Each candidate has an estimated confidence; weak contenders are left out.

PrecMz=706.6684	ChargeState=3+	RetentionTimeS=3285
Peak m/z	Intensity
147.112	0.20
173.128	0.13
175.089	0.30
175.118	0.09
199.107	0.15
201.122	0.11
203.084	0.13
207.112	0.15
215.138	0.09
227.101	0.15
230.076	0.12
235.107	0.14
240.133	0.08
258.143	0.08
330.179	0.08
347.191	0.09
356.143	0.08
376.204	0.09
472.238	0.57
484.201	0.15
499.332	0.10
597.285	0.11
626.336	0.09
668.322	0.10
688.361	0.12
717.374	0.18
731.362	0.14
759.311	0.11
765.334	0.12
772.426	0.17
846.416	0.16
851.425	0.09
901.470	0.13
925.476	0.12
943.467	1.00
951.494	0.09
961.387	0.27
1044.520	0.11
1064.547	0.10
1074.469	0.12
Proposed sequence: AMDEKQEELTPEEQLAEK
Assignment confidence: 90%
Modified residues: none
Precursor mass error: -0.0 ppm
Intensity explained: 63%
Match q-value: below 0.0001
Organism: Sparus aurata
Observed mass: 2116.983 Da
Explained peaks: 147.112 -> y1, 175.089 -> a2, 199.107 -> internal TP, 203.084 -> b2, 215.138 -> internal LT, 227.101 -> internal PE, 258.143 -> y2-H2O, 347.191 -> y3, 356.143 -> internal PEE, 472.238 -> y8^2, 484.201 -> internal PEEQ, 597.285 -> internal PEEQL, 668.322 -> internal PEEQLA, 717.374 -> y6, 846.416 -> y7, 943.467 -> y8, 961.387 -> b8, 1044.520 -> y9, 1074.469 -> b9

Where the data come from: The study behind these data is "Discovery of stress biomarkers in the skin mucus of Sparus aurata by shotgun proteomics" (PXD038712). Sample organism: Sparus aurata. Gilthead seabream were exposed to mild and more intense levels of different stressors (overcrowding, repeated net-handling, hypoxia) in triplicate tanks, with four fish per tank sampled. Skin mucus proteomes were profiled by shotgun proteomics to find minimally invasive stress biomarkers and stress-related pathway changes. Sample details: material: skin mucus; treatment: hypoxia. Enzyme: trypsin. The mass spectrometer was Q Exactive.